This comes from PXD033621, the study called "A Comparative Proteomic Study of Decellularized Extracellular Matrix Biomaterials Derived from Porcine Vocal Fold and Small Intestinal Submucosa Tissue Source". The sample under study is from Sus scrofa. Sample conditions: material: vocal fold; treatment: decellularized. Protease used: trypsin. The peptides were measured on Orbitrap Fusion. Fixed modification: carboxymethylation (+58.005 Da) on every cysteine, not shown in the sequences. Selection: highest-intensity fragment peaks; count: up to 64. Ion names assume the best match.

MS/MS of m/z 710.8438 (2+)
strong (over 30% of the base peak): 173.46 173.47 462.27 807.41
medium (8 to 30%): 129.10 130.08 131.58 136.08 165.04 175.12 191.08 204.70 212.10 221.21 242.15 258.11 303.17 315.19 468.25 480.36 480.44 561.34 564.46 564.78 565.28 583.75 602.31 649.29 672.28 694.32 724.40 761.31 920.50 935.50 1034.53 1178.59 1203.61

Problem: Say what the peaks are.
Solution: y5 565.28 | y6 +E 694.32 | y7 +L 807.41 | y8 +I 920.50 | y9 +N 1034.53 | b3 +GEA 258.11 | y1-H2O 129.10 | y1-NH3 130.08

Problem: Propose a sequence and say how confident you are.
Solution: GEAENILETETSK
Est. probability: 99%

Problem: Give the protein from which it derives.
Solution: Plasminogen receptor with a C-terminal lysine (PLGRKT, A0A8D0JQ42), residues 147 to 159.

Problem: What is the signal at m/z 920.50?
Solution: mz=920.50; ion=y8; description=the last 8 residues (ILETETSK), charge 1+

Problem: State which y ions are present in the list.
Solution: y5, y6, y7, y8 and y9.